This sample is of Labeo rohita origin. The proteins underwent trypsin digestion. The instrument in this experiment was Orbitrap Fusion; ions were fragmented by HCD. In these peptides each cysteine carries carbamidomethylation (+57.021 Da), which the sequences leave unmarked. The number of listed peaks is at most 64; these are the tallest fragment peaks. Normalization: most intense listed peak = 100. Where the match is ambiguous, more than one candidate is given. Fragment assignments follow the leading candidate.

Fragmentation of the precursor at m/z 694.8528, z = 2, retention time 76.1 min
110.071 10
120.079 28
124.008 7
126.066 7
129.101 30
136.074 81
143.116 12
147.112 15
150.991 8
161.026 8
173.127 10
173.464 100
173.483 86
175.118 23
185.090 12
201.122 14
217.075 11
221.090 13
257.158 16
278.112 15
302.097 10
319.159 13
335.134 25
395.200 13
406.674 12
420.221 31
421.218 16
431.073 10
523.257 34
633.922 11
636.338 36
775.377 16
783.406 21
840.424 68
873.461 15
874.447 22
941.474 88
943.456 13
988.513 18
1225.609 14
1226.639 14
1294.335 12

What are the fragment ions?
120.079 (imm. F) | 136.074 (imm. Y) | 175.118 (y1) | 221.090 (b2) | 278.112 (b3) | 335.134 (b4) | 395.200 (y3) | 523.257 (y5) | 636.338 (y6) | 783.406 (y7) | 840.424 (y8) | 941.474 (y9) | 1225.609 (y13)

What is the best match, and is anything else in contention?
YGGGLTGFLGAGYR (prob. 99%)